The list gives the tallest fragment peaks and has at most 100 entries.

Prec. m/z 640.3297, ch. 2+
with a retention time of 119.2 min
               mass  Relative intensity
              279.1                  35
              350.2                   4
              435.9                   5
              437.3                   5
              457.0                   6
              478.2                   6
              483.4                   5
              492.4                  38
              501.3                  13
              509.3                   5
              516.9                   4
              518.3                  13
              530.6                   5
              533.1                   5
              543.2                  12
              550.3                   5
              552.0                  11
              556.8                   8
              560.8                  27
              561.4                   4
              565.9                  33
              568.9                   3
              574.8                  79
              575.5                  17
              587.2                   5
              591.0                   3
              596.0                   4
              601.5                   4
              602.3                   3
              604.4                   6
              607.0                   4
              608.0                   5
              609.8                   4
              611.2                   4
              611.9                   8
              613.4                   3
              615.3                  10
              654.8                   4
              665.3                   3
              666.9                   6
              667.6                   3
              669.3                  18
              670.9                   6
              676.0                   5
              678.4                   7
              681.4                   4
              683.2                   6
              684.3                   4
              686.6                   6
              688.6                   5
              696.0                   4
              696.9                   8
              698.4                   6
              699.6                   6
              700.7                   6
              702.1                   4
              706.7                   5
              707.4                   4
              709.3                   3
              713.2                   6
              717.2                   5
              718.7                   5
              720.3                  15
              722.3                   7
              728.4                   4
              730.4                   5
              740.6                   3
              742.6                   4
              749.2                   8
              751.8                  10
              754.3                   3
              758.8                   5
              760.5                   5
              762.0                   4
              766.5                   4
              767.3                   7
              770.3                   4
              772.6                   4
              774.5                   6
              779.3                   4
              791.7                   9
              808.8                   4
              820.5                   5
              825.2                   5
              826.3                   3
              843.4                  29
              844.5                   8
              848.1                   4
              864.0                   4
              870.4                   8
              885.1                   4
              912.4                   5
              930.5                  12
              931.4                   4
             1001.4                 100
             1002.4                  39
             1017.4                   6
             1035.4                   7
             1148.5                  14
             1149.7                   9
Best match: DRTLEDLSAFI - almost certain, 99%
Mods: none | Formula: C56H90N14O20 | Calculated mass: 1278.6456 Da | Precursor mass error: -0.6 ppm | Share of listed intensity explained: 48% | Bond coverage: 6 of 10 | From protein: Putative protein disulfide-isomerase C1F5.02 (SPAC1F5.02, Q10057) | Taxon: Schizosaccharomyces pombe | Neutral mass: 1278.645 Da | Residues the ladder does not order: D1-E5
Peak labels:
b9: 1001.4
b10++: 574.8
b9 isotope: 1002.4
b9-H2O++: 492.4
y2: 279.1
b10-H2O++: 565.9
b7: 843.4
b10: 1148.5
b9++: 501.3
b8: 930.5
b5: 615.3
b10 isotope: 1149.7
b7 isotope: 844.5
b6-NH3: 713.2
y4: 437.3
b8-H2O: 912.4
y5: 550.3
y3: 350.2
b8 isotope: 931.4
y6: 665.3

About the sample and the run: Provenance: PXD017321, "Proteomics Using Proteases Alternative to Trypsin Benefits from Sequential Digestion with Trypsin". The origin of the sample is Schizosaccharomyces pombe OY26. Run on LTQ Orbitrap Elite, fragmented with CID. Expect fragment mass errors of up to 0.5 m/z.